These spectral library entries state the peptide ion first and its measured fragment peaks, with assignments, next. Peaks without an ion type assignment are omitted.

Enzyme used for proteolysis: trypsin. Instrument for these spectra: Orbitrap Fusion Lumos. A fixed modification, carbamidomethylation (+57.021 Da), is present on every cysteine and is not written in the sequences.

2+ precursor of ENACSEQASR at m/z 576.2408
677.318(100) <y6>
908.384(67) <y8>
837.346(50) <y7>
297.119(29) <b3-H2O>
590.289(25) <y5>
226.082(23) <b2-H2O>
461.247(21) <y4>
333.188(14) <y3>
244.092(12) <b2>
175.118(10) <y1>
660.293(7) <y6-NH3>
444.220(7) <y4-NH3>
659.315(7) <y6-H2O>
262.151(6) <y2>
133.043(6) <Imm-C(cam)>
315.131(5) <b3>
232.075(4) <int. AC>
Confidence in the match: 99%

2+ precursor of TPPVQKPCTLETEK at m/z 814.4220
977.460(100) <y8>
1429.731(73) <y12>
1526.789(57) <y13>
171.113(40) <a2>
1105.555(30) <y9>
550.336(20) <int. PPVQK>
959.450(20) <y8-H2O>
199.108(17) <b2>
601.267(16) <int. PCTLE>
377.204(13) <y3>
1216.591(12) <y10-NH3>
325.188(11) <int. PVQ>
422.241(11) <int. PPVQ>
296.161(10) <b3>
359.140(10) <int. PCT>
1233.614(9) <y10>
278.151(9) <b3-H2O>
506.247(8) <y4>
147.113(8) <y1>
1332.683(8) <y11>
720.374(7) <y6>
169.134(7) <int. PV-CO>
472.224(7) <int. PCTL>
395.231(6) <b4>
258.146(6) <y2-H2O>
619.329(6) <y5>
294.182(6) <int. PPV>
1411.720(6) <y12-H2O>
197.129(6) <int. PV>
276.156(6) <y2>
453.282(5) <int. PVQK>
258.091(5) <int. PC>
Confidence in the match: 99%

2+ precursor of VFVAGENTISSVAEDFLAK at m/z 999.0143
247.144(100) <b2>
219.149(65) <a2>
1066.530(37) <y10>
793.400(23) <y7>
478.301(20) <y4>
979.503(19) <y9>
346.212(16) <b3>
1179.610(14) <y11>
722.370(13) <y6>
593.330(13) <y5>
228.134(13) <int. VAG>
218.149(12) <y2>
171.112(12) <int. VA>
215.139(12) <int. TI>
201.123(11) <y2-NH3>
376.186(10) <int. DFL>
331.234(10) <y3>
Confidence in the match: 99%